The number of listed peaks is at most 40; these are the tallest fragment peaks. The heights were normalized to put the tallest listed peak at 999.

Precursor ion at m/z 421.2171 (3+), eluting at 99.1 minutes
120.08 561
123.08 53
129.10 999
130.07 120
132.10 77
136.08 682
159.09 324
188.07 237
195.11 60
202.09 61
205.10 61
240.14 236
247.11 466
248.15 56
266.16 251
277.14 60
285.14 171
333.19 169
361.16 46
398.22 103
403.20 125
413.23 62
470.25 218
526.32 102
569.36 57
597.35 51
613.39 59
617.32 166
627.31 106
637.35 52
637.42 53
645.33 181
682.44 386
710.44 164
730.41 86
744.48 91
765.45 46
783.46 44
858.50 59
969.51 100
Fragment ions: 205.10 = y1 | 333.19 = y2 | 470.25 = y3 | 617.32 = y4 | 730.41 = y5 | 858.50 = y6 | 645.33 = b5 | 627.31 = b5-H2O | 247.11 = a2 | 266.16 = internal HK | 285.14 = internal FH | 398.22 = internal LFH | 413.23 = internal FHK | 526.32 = internal KLFH | 120.08 = F immonium | 136.08 = Y immonium | 159.09 = W immonium
Rank 1: [Gln->pyro-Glu]-QYEKLFHKW (prob. 99%)
PTMs: cyclisation to pyroglutamate on the N-terminus
Chemical formula: C63H84N14O14
Calculated mass: 1260.6291 Da
Precursor error: +0.3 ppm
Matched intensity: 54%
Bonds covered: 6 of 8
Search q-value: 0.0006
Source protein: Origin recognition complex subunit 2 (ORC2, Q13416)
Measured neutral mass: 1260.629 Da
Order not fixed by the main ion series: Q1-E3

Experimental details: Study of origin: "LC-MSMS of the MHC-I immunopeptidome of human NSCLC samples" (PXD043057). The sample was taken from Homo sapiens. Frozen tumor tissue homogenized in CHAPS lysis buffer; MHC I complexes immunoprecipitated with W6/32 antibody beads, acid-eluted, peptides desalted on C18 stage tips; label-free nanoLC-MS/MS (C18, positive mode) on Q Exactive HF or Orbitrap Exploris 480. Sample details: material: lung tumor tissue; clinical group: non-small cell lung carcinoma; extract: MHC class I immunoprecipitation (W6/32), eluted peptides. Measurement was carried out with no protease digestion.